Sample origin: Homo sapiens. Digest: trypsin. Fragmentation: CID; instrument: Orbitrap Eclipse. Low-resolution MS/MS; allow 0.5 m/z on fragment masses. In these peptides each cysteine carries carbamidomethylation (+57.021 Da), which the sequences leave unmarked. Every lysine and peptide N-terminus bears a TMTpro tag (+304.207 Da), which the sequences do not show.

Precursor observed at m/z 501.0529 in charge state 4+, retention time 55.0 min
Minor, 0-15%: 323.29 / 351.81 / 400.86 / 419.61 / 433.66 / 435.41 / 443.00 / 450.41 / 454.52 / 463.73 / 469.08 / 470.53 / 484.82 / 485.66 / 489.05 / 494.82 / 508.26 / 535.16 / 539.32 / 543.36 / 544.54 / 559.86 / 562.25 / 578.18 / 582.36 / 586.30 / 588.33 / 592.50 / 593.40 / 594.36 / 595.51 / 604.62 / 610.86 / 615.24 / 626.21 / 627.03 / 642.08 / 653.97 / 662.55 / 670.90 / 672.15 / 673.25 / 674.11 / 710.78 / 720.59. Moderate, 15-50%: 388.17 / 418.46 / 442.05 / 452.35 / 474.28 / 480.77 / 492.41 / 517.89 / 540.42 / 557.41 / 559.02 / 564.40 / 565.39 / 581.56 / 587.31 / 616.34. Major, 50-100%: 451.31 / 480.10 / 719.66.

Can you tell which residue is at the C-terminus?
Lysine (K).

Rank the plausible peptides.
{"FIHVSHLNANIK": "99%"}

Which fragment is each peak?
b3^2+ = 351.81, b9^3+ = 442.05, y1 = 451.31, b10^3+ or y10^3+ = 480.10, y6^2+ = 489.05, b11^3+ = 517.89, y7^2+ = 557.41, y2 = 564.40, b8^2+ = 627.03, b9^2+ = 662.55, b10^2+ = 719.66

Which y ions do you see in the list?
y1, y2, y6 and y7.